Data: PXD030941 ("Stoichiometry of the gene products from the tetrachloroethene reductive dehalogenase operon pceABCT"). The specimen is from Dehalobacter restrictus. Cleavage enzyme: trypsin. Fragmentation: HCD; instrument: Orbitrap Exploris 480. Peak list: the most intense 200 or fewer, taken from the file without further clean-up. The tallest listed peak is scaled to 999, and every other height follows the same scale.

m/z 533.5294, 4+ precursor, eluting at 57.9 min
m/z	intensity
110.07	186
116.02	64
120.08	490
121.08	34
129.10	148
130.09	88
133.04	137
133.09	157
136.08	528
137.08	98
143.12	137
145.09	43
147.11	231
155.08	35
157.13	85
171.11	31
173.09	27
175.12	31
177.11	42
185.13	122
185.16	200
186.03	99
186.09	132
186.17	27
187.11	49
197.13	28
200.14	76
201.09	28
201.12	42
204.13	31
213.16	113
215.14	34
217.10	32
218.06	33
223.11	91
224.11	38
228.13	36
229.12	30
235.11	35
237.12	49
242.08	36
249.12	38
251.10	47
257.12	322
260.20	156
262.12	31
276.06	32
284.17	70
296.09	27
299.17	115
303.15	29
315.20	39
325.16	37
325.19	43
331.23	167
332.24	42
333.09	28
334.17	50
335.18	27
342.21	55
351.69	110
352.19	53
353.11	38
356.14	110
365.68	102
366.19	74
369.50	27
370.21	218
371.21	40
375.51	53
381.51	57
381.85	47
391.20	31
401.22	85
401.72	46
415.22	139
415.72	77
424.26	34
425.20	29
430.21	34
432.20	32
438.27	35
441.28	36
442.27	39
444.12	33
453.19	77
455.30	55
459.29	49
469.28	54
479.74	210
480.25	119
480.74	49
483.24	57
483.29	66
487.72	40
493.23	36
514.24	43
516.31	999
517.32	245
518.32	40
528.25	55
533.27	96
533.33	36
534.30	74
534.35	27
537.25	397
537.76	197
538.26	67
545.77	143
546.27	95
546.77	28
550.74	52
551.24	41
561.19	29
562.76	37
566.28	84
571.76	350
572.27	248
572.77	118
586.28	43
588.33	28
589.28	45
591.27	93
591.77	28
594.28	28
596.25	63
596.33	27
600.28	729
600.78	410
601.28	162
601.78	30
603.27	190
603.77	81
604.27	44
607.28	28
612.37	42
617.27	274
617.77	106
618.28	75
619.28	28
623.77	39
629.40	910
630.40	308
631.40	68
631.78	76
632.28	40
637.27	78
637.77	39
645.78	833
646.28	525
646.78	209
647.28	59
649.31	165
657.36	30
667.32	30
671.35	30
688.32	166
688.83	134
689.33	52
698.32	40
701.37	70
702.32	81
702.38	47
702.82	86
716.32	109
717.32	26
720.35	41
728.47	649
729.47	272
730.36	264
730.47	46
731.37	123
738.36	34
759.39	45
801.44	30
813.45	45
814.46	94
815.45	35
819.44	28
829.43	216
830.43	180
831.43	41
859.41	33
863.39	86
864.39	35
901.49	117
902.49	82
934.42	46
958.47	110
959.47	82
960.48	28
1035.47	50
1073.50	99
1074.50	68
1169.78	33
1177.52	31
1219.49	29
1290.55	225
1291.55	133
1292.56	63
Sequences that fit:
#1 VDQHHLVEDC(cam)GIVLGQALK, probability 99%
Molecular formula: C92H151N27O29S
Mass error: -0.3 ppm
Intensity explained: 57%
Cleavages seen: 13 of 18
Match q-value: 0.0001
From protein: Imidazoleglycerol-phosphate dehydratase (hisB, A0A857DIL6)
Protein positions: 61-79
Species: Dehalobacter restrictus
Precursor neutral mass: 2130.088 Da
Annotated peaks:
* 110.07 = Imm-H
* 129.10 = y1-H2O
* 130.09 = y1-NH3
* 133.04 = Imm-C(cam)
* 143.12 = int. GI-CO
* 147.11 = y1
* 157.13 = int. AL-CO
* 171.11 = int. GI
* 185.13 = int. AL
* 185.16 = int. LV-CO
* 186.09 = int. GQ
* 186.17 = int. LV-CO 13C
* 187.11 = a2
* 201.12 = int. VE-CO
* 213.16 = int. LV
* 218.06 = int. C(cam)G
* 229.12 = int. VE
* 257.12 = int. GQA
* 260.20 = y2
* 276.06 = int. DC(cam)
* 299.17 = int. LGQ
* 315.20 = y6^2
* 331.23 = y3
* 332.24 = y3 13C
* 333.09 = int. DC(cam)G
* 365.68 = b6^2
* 366.19 = b6^2 13C
* 370.21 = int. LGQA
* 371.21 = int. LGQA 13C
* 415.22 = b7^2
* 415.72 = b7^2 13C
* 441.28 = y4-H2O
* 442.27 = y4-NH3
* 459.29 = y4
* 479.74 = b8^2
* 480.25 = b8^2 13C
* 516.31 = y5
* 517.32 = y5 13C
* 518.32 = y5 13C2
* 528.25 = b9-H2O^2
* 537.25 = b9^2
* 537.76 = b9^2 13C
* 538.26 = b9^2 13C2
* 589.28 = a5
* 612.37 = y6-NH3
* 617.27 = b5
* 618.28 = b5 13C
* 619.28 = b5 13C2
* 629.40 = y6
* 630.40 = y6 13C
* 631.40 = y6 13C2
* 637.27 = b11-NH3^2
* 637.77 = b11-NH3^2 13C
* 645.78 = b11^2
* 646.28 = b11^2 13C
* 646.78 = b11^2 13C2
* 647.28 = b11^2 13C3
* 701.37 = y13^2
* 702.32 = b12^2
* 702.82 = b12^2 13C
* 728.47 = y7
* 729.47 = y7 13C
* 730.36 = b6
* 730.47 = y7 13C2
* 731.37 = b6 13C
* 801.44 = a7
* 829.43 = b7
* 830.43 = b7 13C
* 831.43 = b7 13C2
* 958.47 = b8
* 959.47 = b8 13C
* 960.48 = b8 13C2
* 1073.50 = b9
* 1074.50 = b9 13C
* 1290.55 = b11
* 1291.55 = b11 13C
* 1292.56 = b11 13C2